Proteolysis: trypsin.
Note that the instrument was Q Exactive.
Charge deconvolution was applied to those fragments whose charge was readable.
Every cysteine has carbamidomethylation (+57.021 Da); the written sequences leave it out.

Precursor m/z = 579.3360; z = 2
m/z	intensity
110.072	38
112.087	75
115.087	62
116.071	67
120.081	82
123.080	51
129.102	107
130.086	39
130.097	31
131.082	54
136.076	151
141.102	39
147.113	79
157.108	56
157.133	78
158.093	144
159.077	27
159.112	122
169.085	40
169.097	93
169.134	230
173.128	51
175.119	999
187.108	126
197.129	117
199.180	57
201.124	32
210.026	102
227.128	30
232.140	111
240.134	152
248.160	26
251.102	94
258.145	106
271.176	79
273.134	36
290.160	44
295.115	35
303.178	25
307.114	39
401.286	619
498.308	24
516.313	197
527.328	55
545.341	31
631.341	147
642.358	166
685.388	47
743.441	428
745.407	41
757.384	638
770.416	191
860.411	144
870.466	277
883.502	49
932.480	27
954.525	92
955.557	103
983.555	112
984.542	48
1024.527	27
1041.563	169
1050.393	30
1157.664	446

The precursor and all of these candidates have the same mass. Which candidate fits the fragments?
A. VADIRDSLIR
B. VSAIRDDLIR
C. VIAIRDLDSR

Option B.

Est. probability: 0.99
Marked peaks:
- y1, 175.119
- b7, 757.384
- y3, 401.286
- precursor, 1157.664
- b8, 870.466
- y4, 516.313
- y6-NH3, 770.416
- y9-NH3, 1041.563
- b6, 642.358
- b3-H2O, 240.134
- y5, 631.341
- y1-NH3, 158.093
- b2, 187.108
- a2, 159.112
- b9, 983.555
- b3, 258.145
- a9, 955.557
- b2-H2O, 169.097
- y2-NH3, 271.176
- imm R-NH3, 112.087
- y1-H2O, 157.108
- b5, 527.328
- SA-CO internal, 131.082
- y7-NH3, 883.502
- SA internal, 159.077
- y4-H2O, 498.308